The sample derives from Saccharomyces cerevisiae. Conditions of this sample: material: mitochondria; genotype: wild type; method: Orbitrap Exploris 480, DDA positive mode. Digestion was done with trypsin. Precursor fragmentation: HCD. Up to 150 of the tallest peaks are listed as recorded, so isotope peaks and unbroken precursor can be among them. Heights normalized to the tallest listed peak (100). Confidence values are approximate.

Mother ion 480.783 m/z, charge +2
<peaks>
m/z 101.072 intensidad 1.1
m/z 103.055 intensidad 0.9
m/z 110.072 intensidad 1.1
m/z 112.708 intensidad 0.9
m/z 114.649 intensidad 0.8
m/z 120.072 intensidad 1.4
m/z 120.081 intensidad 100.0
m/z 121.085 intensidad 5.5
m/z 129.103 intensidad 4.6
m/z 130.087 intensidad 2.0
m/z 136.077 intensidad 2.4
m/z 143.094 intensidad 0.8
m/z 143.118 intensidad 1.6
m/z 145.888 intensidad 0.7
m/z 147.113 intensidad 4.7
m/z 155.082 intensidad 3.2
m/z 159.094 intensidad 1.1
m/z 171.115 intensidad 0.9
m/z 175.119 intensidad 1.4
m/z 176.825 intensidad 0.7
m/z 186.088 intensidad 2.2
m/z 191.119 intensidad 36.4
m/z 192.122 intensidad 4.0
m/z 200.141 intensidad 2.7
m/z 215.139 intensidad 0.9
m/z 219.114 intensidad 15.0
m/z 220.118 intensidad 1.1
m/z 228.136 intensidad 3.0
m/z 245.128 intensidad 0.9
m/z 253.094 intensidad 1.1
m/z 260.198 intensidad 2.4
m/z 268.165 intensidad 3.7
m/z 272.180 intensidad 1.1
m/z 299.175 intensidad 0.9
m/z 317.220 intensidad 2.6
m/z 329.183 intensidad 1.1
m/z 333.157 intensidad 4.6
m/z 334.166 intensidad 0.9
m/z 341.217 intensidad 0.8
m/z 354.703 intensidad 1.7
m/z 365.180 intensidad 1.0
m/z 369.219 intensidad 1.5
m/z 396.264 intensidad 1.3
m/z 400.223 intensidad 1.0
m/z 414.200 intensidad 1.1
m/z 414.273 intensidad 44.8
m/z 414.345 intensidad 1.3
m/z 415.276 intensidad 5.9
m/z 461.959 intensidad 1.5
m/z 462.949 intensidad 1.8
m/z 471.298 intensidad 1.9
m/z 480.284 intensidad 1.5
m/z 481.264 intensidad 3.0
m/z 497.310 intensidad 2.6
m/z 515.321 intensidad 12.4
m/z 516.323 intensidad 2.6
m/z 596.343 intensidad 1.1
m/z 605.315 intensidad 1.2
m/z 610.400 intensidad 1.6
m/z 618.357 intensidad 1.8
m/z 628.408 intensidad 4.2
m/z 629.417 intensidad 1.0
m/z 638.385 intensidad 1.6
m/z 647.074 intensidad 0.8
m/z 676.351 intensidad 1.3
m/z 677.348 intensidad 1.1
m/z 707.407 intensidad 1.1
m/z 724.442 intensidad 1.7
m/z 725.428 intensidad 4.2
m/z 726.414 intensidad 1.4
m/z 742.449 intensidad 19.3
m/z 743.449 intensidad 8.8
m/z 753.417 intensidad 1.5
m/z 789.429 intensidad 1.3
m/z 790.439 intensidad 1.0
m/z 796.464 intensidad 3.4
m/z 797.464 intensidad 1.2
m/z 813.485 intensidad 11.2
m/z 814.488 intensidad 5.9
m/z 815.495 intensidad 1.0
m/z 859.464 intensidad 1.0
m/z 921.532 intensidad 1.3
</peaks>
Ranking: {"FANLTPGLK": "confident"}
Modifications: none; Formula: C45H73N11O12; Theoretical neutral mass: 959.5440 Da; Bond coverage: 8 of 8; Organism: Saccharomyces cerevisiae; Cleavage: one end was not made by the enzyme
Ion assignments: 147.11 [y1], 260.20 [y2], 317.22 [y3], 414.27 [y4], 515.32 [y5], 628.41 [y6], 742.45 [y7], 813.49 [y8], 219.11 [b2], 333.16 [b3], 129.10 [y1-H2O], 130.09 [y1-NH3], 396.26 [y4-H2O], 497.31 [y5-H2O], 610.40 [y6-H2O], 724.44 [y7-H2O], 725.43 [y7-NH3], 796.46 [y8-NH3], 191.12 [a2], 143.12 [GL-CO internal], 155.08 [PG internal], 171.12 [GL internal], 186.09 [AN internal], 200.14 [NL-CO internal], 215.14 [LT internal], 228.14 [NL internal], 268.17 [PGL internal], 299.18 [ANL internal], 329.18 [NLT internal], 400.22 [ANLT internal], 120.08 [imm F], 121.09 [imm F M+1], 192.12 [a2 M+1], 220.12 [b2 M+1], 415.28 [y4 M+1], 516.32 [y5 M+1], 629.42 [y6 M+1], 743.45 [y7 M+1], 797.46 [y8-NH3 M+1], 814.49 [y8 M+1], 815.50 [y8 M+2]